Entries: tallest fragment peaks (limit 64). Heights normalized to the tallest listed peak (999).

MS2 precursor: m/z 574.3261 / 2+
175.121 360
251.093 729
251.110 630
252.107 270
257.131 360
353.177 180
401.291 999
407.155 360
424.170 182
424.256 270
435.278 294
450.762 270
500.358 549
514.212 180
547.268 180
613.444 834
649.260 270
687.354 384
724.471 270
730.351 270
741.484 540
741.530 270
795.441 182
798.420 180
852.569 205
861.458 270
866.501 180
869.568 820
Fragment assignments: 175.12 y1 +R; 401.29 y3 +LI; 500.36 y4 +V; 613.44 y5 +L; 741.48 y6 +Q; 869.57 y7 +Q; 435.28 y7++; 407.16 b3 +DYQ; 724.47 y6-NH3; 730.35 b6-NH3
Candidate: DYQQLVLIR [very strong, 99%]
Mods: none; Formula: C52H86N14O15; Calculated mass: 1146.6397 Da; Precursor mass error: -1.8 ppm; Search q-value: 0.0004; Residues whose order the peaks leave open: D1-Y2

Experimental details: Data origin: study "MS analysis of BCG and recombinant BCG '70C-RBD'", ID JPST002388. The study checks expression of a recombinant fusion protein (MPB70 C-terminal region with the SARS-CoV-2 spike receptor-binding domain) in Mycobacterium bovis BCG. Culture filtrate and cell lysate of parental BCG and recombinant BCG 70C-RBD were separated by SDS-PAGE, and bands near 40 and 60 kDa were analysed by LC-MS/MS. Experimental condition: organism: Mycobacterium bovis BCG; medium: Sauton medium; extract: SDS-PAGE gel band, in-gel trypsin digest. Digestion of the proteins employed trypsin. Source instrument: TripleTOF 5600.